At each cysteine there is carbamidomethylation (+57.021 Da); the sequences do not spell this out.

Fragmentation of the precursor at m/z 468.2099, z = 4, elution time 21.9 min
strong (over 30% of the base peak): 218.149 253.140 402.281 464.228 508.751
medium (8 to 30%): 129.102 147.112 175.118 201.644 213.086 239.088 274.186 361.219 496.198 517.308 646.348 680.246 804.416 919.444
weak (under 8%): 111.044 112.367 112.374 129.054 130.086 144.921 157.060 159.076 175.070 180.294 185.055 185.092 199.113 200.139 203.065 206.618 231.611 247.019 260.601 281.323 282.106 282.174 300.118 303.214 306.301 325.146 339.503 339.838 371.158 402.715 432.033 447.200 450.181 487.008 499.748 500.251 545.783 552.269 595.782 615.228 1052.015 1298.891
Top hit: (ac)-YAKCDSSPDSAEDVRK
Chance of being right: 0.99
Mass error: -5.6 ppm | Bond coverage: 10 of 15 | Protein: Alpha-2-HS-glycoprotein (AHSG, P02765) | Order taken from the database: Y1-D5, S10-A11
Labelled peaks: 129.102 is y1-H2O+; 130.086 is y1-NH3+; 147.112 is y1+; 201.644 is y3++; 282.106 is SPD-H2O internal; 300.118 is SPD internal; 303.214 is y2+; 339.503 is y9+++; 339.838 is y9+++ 13C; 371.158 is PDSA internal; 402.281 is y3+; 402.715 is y7++; 499.748 is y9-H2O++; 500.251 is y9-H2O++ 13C; 508.751 is y9++; 517.308 is y4+; 552.269 is y10++; 595.782 is y11++; 646.348 is y5+; 804.416 is y7+; 919.444 is y8+

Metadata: organism=Homo sapiens. The peptide ions were fragmented by HCD.